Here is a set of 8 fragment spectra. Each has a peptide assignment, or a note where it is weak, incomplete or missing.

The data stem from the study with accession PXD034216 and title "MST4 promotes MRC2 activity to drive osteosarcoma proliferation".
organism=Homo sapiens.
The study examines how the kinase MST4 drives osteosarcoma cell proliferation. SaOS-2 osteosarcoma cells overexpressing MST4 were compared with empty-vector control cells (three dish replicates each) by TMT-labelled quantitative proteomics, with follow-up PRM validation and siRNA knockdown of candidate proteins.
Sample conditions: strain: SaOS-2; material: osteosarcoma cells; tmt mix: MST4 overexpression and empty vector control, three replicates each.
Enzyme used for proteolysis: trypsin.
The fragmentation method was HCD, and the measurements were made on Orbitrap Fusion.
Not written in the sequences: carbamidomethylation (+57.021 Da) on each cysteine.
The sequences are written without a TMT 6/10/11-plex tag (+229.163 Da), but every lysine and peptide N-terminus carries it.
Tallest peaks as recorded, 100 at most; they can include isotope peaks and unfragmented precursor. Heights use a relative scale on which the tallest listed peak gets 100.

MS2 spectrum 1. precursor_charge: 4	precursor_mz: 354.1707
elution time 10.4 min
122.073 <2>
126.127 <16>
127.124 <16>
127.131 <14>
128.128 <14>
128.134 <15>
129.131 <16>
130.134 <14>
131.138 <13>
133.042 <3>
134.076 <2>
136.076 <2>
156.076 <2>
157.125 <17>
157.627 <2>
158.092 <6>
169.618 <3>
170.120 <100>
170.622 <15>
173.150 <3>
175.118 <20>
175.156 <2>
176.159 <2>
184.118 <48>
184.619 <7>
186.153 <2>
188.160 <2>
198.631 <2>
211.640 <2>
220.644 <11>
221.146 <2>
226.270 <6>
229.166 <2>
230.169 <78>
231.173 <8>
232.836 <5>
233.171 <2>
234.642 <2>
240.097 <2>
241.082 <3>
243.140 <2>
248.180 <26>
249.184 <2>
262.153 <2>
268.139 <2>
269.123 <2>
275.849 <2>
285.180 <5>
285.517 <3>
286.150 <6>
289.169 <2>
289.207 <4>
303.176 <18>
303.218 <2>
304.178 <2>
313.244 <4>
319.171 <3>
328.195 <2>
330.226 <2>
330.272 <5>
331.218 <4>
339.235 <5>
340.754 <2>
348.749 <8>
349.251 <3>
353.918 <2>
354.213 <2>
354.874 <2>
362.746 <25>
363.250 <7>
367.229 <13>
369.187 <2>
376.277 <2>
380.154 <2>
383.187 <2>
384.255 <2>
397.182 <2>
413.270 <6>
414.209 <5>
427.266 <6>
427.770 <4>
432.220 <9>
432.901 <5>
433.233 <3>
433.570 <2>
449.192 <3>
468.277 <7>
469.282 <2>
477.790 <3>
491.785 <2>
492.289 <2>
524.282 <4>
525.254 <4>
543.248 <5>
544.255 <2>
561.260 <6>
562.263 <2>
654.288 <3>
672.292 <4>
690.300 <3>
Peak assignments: 175.118 [y1 +R]; 449.192 [y3 +CN]; 331.218 [b1 +T]; 468.277 [b2 +H]; 234.642 [b2++]; 383.187 [b4++ +HC]; 158.092 [y1-NH3]; 133.042 [immonium C(cam)]; 230.169 [tag ion]; 126.127 [reporter]; 127.124 [reporter]; 127.131 [reporter]; 128.128 [reporter]; 128.134 [reporter]; 129.131 [reporter]; 130.134 [reporter]; 131.138 [reporter]; 231.173 [tag ion M+1]; 469.282 [b2 M+1]
Hits:
* THHCSICNR	possible, 50%
* another sequence or form	possible, 50%

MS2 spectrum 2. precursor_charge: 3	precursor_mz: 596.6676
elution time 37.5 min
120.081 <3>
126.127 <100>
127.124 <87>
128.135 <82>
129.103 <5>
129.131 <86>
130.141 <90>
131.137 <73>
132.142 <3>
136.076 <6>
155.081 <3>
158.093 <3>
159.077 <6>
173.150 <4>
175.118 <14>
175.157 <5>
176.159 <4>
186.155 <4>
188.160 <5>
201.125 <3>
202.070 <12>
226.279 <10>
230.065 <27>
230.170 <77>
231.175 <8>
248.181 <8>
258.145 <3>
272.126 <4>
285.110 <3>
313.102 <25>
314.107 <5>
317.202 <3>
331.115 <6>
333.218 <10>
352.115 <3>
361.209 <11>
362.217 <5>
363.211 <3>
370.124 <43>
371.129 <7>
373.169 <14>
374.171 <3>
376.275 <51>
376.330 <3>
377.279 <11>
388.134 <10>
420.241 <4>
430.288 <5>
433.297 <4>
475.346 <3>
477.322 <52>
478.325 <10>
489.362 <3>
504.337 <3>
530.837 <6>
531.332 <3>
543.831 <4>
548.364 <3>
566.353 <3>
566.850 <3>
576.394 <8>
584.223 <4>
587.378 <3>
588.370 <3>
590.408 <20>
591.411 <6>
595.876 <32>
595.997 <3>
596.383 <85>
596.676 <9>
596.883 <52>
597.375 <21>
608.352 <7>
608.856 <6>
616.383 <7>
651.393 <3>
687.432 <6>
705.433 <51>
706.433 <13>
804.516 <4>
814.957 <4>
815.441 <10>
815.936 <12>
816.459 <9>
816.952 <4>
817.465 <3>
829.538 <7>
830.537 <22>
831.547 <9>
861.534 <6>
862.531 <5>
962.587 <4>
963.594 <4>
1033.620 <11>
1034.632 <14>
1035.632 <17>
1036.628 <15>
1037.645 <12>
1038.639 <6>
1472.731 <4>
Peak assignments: nothing assigned
Hits: none found

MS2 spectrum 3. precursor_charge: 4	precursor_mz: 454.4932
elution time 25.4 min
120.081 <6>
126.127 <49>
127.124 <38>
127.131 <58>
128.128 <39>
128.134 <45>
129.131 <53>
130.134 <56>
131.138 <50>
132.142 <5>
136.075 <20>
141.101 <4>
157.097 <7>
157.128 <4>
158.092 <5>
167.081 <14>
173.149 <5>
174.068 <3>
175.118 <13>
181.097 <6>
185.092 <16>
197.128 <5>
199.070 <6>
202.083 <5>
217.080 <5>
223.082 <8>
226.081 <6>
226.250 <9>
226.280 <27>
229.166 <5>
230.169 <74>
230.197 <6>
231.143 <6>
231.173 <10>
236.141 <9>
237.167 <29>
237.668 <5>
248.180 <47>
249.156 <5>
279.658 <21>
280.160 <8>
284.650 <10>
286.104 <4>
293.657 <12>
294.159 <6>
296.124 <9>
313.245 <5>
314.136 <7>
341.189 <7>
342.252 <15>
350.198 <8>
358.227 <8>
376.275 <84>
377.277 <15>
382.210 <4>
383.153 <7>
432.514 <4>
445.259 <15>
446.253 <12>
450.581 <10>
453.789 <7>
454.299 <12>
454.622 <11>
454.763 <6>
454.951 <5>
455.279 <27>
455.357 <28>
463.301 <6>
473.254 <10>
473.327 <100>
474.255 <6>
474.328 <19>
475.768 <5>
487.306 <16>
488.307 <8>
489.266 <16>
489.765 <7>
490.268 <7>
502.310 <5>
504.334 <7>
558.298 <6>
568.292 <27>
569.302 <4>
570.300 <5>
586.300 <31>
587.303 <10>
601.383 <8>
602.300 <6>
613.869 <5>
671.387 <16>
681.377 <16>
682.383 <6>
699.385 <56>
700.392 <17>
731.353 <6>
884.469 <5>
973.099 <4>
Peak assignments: nothing assigned
Hits: no confident match

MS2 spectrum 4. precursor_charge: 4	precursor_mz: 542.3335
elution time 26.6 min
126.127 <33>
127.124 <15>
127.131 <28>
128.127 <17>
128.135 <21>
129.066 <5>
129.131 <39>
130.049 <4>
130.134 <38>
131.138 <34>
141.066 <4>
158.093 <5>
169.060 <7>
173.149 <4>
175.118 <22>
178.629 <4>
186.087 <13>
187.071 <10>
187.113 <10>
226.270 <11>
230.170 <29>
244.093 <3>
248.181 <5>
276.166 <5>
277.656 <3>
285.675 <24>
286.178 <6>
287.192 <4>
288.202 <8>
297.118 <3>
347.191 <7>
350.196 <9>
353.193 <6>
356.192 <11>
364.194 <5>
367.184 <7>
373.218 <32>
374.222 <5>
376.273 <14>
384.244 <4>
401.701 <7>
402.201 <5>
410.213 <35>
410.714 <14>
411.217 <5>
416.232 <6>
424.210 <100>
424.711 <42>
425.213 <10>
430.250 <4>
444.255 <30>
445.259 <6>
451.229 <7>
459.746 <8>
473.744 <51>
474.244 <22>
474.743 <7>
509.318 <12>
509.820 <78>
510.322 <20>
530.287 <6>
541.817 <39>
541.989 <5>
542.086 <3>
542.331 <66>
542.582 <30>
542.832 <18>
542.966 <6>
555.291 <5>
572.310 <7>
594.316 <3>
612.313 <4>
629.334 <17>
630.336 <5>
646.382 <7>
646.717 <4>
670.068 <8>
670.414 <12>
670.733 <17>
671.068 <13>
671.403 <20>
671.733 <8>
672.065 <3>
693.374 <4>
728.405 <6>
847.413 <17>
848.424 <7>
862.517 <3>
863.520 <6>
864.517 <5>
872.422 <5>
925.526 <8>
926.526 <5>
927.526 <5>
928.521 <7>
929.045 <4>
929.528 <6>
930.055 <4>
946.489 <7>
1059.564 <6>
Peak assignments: nothing assigned
Hits: unknown

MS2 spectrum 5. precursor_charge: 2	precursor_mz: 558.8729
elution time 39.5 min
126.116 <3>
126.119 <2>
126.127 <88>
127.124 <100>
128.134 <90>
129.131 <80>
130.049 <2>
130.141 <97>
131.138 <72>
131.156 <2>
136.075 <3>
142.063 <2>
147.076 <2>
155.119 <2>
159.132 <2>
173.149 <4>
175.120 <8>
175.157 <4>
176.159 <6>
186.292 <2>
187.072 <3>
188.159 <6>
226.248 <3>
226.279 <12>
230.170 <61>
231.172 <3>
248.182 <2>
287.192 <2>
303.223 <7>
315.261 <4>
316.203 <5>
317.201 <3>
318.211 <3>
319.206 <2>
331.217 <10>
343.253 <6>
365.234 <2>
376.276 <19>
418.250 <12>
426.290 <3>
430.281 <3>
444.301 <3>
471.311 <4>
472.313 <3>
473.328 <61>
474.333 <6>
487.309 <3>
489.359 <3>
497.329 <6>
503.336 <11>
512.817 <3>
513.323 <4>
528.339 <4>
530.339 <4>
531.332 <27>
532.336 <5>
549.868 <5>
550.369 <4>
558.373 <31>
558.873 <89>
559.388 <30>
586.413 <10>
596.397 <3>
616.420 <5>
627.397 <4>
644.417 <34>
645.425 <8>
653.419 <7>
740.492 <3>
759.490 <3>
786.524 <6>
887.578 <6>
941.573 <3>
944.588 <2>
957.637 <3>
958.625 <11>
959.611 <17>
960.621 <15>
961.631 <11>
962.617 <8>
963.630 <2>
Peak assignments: nothing assigned
Hits: unidentified

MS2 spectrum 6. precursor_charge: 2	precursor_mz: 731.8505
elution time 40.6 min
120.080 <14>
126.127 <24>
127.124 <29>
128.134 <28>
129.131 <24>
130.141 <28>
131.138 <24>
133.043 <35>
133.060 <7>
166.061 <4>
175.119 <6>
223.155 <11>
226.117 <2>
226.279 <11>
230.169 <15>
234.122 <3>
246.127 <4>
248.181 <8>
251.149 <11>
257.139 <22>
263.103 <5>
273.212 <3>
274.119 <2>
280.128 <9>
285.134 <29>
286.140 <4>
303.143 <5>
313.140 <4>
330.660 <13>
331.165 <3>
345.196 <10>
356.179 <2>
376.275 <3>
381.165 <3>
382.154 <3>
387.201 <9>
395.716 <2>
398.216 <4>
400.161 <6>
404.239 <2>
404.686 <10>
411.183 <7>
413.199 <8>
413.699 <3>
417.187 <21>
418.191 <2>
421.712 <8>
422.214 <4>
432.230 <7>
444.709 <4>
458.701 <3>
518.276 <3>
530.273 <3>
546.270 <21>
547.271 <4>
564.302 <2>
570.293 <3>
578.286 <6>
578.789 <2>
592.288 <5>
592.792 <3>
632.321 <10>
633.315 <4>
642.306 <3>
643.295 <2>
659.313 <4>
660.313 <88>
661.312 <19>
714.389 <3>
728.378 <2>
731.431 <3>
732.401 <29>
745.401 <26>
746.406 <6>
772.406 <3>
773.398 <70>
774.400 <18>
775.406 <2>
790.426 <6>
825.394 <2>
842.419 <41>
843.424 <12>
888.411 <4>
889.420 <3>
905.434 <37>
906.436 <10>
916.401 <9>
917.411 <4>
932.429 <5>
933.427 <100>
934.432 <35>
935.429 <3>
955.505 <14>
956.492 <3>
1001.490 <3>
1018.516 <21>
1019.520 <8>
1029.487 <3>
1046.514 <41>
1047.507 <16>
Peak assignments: nothing assigned
Hits: none found

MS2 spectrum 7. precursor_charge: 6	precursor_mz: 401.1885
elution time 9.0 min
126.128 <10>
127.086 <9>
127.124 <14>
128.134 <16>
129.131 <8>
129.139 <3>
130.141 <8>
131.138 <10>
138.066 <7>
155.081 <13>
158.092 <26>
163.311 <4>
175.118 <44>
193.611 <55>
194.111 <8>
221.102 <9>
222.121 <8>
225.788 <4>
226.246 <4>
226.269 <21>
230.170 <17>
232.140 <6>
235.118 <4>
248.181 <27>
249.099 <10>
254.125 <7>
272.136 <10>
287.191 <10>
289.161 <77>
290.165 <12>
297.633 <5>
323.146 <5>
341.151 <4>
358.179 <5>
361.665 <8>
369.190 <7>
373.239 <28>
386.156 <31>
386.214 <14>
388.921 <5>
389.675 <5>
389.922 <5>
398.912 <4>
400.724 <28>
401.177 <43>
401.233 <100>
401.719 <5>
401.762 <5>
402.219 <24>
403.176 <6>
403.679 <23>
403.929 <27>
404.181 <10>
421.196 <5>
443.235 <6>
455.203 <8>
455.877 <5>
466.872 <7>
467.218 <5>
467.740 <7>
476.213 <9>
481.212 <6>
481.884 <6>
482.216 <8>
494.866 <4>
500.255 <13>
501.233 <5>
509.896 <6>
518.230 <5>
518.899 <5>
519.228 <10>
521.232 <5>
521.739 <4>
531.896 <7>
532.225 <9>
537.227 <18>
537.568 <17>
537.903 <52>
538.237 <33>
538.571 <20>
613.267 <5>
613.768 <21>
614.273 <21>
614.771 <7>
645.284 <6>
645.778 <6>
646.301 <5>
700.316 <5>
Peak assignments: nothing assigned
Hits: not identified

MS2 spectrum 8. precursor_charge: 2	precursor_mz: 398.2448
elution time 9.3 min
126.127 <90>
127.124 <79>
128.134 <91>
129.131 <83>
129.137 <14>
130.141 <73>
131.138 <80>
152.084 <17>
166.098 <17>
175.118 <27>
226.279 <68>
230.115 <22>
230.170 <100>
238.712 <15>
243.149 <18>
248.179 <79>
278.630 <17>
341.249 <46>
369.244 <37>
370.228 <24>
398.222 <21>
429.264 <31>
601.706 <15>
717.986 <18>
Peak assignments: nothing assigned
Hits: none found